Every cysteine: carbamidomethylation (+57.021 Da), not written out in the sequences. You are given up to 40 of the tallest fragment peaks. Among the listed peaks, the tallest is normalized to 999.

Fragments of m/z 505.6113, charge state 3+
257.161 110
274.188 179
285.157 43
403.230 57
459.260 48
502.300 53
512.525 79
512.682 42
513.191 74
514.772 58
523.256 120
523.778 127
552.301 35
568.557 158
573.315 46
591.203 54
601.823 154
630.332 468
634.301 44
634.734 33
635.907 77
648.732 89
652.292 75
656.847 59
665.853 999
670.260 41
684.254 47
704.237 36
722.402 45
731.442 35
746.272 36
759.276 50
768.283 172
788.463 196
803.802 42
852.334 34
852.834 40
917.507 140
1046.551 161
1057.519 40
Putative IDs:
- ALAGGVEEGTKVEVR (99%)
Elemental formula: C64H111N19O23 | Precursor mass error: +1.4 ppm | Share of listed intensity explained: 68% | Backbone bonds with an ion: 12 of 14 | Protein: Asparagine--tRNA ligase (asnS, Q1DA04) | Position in protein: 9-23 | Neutral mass: 1513.812 Da | Residues the ladder does not order: T10-K11, V14-R15
Peak assignments:
274.188 y2
403.230 y3
502.300 y4
731.442 y6
788.463 y7
917.507 y8
459.260 y8++
1046.551 y9
523.778 y9++
573.315 y10++
601.823 y11++
630.332 y12++
665.853 y13++
722.402 y14++
257.161 y2-NH3
514.772 y9-H2O++
656.847 y13-H2O++
285.157 internal AGGV

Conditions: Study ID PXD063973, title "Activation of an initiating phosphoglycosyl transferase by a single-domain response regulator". Sample species: Myxococcus xanthus DK 1622. The sample: strain: DK1622 background; material: cells. Proteins were digested with trypsin. How were the spectra acquired? On Orbitrap Exploris 480, using HCD.